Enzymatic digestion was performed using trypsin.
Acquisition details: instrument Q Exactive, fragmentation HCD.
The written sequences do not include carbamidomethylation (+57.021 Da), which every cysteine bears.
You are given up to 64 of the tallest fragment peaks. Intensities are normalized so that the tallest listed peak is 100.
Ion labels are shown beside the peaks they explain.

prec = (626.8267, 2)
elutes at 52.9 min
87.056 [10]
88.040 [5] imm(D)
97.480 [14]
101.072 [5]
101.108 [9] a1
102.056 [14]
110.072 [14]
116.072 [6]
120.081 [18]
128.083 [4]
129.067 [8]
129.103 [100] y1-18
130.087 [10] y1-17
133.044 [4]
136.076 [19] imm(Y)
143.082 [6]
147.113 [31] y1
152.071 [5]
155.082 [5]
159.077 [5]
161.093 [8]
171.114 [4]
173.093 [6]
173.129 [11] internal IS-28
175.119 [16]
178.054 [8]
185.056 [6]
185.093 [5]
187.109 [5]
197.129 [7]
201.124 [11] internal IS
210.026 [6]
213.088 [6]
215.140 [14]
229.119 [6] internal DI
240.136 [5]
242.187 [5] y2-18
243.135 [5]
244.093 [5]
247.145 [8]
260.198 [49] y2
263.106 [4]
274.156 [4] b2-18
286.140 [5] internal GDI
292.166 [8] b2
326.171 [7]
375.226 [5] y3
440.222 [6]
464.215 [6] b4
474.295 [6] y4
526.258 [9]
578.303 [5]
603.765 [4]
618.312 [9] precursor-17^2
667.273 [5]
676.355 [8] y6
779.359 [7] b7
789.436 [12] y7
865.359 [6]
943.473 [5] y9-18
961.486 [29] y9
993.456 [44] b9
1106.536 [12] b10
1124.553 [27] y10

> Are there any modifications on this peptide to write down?
No, nothing to report.

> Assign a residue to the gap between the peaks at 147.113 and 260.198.
Gap: 113.085 | Match: leucine or isoleucine (L/I) | Residue mass: 113.084

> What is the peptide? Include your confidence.
KYGDISDVDLK
Match probability: 0.99
Competing matches: none in contention

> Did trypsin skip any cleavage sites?
Count: 1. Location: after K1.

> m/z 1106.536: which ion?
What appears at m/z 1106.536 is b10, namely the first 10 residues (KYGDISDVDL), charge 1+.

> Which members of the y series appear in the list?
y1, y2, y3, y4, y6, y7, y9 and y10.